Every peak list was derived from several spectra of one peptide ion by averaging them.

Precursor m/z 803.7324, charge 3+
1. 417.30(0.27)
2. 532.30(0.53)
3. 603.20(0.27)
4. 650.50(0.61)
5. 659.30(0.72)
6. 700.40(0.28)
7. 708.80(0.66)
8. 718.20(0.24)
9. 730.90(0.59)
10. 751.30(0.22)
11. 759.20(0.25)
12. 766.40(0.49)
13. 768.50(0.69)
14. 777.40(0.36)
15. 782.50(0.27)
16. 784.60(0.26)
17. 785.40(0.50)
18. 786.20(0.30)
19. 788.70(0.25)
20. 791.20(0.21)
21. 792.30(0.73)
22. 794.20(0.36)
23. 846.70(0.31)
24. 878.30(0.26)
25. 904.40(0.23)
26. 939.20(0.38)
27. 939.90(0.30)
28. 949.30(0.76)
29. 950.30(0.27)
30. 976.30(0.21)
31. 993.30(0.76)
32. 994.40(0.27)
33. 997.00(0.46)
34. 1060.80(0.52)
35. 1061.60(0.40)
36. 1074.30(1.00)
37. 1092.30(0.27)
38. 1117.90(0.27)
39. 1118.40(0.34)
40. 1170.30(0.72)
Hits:
1. LASNLHSLLPVTAVDC(+57.02)DADQNR	probable, 90%
Modified residues: carbamidomethylation on C16; Calculated mass: 2408.1754 Da; Explained intensity: 52%; Protein match: Thioredoxin domain-containing protein C13F5.05, mitochondrial (SPAC13F5.05, O13704); Protein's organism: Schizosaccharomyces pombe
Labelled peaks:
  417.30 y3
  532.30 y4
  603.20 y5
  718.20 y6
  878.30 y7
  993.30 y8
  1092.30 y9
  730.90 y13++
  949.30 b9
  659.30 b13++
  708.80 b14++
  766.40 b15++
  846.70 b16++
  904.40 b17++
  939.20 b18++
  997.00 b19++
  1060.80 b20++
  1118.40 b21++
  976.30 y8-NH3
  950.30 b9 M+1
  994.40 y8 M+1

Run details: Sample: Schizosaccharomyces pombe. These are CID spectra. Fragment masses are of low resolution, good to about 0.5 m/z.